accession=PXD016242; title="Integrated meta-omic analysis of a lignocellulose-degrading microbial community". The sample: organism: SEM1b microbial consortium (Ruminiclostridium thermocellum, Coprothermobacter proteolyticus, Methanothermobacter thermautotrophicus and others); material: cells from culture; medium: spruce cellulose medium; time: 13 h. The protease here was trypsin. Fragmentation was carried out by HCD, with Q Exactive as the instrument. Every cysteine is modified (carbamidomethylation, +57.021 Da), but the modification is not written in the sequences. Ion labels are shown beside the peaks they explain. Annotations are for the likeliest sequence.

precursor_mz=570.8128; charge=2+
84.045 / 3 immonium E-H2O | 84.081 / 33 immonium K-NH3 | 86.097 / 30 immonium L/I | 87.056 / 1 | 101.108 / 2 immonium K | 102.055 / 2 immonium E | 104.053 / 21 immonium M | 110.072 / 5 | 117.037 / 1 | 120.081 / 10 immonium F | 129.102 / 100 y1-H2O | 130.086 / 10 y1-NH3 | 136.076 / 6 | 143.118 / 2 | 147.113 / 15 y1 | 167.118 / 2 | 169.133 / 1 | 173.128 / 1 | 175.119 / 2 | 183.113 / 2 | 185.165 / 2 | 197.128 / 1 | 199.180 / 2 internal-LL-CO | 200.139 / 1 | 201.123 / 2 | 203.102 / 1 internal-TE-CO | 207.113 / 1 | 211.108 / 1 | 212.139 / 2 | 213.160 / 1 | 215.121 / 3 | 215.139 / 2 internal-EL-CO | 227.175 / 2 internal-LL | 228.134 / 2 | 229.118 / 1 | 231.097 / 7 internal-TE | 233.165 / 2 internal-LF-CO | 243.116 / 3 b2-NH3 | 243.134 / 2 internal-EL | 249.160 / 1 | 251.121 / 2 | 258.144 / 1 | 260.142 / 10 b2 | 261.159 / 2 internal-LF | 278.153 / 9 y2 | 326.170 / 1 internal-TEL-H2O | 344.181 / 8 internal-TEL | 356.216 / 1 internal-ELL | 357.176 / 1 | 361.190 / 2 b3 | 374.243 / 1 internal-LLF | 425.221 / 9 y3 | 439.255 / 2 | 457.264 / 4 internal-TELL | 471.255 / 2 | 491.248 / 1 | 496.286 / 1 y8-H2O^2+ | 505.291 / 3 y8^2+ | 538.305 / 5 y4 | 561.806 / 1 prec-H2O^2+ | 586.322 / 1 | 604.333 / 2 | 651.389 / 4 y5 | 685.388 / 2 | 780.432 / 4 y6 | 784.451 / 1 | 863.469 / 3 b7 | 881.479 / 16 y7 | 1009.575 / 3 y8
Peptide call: MKTELLFMK, confident, 99%
PTMs: none; Molecular formula: C52H89N11O13S2; Theoretical neutral mass: 1139.6083 Da; Bonds covered: 8 of 8; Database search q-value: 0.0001; Species: Tepidanaerobacter acetatoxydans; Measured neutral mass: 1139.611 Da; Order not shown by the fragments: none